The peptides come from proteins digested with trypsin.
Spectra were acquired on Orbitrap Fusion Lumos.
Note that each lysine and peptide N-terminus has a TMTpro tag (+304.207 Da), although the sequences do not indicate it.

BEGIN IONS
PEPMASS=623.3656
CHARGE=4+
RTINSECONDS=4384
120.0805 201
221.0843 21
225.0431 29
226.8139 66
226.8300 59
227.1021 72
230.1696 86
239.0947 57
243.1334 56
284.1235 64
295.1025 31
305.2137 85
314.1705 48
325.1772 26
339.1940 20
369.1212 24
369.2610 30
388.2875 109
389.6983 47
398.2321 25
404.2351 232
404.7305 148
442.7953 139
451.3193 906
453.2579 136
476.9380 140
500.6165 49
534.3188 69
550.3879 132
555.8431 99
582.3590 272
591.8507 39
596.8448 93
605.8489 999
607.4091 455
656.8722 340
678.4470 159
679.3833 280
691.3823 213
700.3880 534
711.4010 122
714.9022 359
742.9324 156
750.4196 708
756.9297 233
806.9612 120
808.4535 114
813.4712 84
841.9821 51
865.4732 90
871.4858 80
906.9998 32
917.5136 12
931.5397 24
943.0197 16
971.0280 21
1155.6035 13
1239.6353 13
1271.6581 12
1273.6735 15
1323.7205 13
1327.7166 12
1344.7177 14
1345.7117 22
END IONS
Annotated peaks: imm. F = 120.0805, LE internal = 243.1334, cleaved tag = 305.2137, ALE internal = 314.1705, y1 = 451.3193, b3 = 534.3188, y2 = 550.3879, b6-H2O++ = 596.8448, b6++ = 605.8489, y3 = 607.4091, y4 = 678.4470, b7++ = 679.3833, b8++ = 714.9022, b9++ = 750.4196, b10++ = 806.9612, b11++ = 871.4858, b12++ = 906.9998, b14++ = 971.0280
Proposed peptide: GTADEKFAALEAAGVK
Confidence in the match: 99%
Competing matches: none
PTMs: only the fixed ones
Formula: C93[13C]21H187N21[15N]6O33
Error: +0.9 ppm
Explained intensity: 54%
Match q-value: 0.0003
Neutral mass: 2489.433 Da
Order taken from the database: G1-A3, D4-K6